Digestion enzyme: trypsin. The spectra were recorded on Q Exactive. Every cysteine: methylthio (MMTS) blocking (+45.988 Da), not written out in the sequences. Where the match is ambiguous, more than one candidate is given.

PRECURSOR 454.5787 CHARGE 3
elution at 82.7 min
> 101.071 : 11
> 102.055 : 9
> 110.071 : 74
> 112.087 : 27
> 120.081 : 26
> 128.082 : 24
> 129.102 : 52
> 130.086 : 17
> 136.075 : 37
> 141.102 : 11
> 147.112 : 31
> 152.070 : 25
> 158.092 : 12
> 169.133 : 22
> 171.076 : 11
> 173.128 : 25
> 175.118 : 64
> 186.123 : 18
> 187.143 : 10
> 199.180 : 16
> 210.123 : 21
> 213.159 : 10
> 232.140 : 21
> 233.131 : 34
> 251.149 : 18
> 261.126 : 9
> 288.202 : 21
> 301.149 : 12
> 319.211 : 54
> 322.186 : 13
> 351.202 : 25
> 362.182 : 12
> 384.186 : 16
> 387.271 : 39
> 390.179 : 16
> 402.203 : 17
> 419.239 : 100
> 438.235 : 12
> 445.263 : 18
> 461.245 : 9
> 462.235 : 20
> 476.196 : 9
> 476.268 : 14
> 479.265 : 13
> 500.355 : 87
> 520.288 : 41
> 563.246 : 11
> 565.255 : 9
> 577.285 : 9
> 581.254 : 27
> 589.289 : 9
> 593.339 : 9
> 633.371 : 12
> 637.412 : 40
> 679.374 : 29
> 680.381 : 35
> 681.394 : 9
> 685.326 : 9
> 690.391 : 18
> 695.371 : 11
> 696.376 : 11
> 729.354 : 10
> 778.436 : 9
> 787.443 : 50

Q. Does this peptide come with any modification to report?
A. Reportable modification: yes; oxidation on M1.

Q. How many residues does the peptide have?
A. The peptide is 12 residues long.

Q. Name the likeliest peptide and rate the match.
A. {"M(+15.99)LGKEPGLTPFR": "99%"}

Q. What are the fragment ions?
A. 175.118 y1+ +R, 322.186 y2+ +F, 419.239 y3+ +P, 210.123 y3++, 520.288 y4+ +T, 633.371 y5+ +L, 690.391 y6+ +G, 787.443 y7+ +P, 261.126 b2+ +M(+15.99)L, 729.354 b7+, 158.092 y1-NH3+, 233.131 a2+, 102.055 immonium E, 112.087 immonium R-NH3, 120.081 immonium F

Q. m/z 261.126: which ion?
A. m/z 261.126: b2+, the first 2 residues (ML), charge 1+.

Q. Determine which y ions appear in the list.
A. y1, y2, y3, y4, y5, y6 and y7.

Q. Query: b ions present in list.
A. b2 and b7.

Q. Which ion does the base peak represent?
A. The peak at m/z 419.239 is y3+: the last 3 residues (PFR), charge 1+.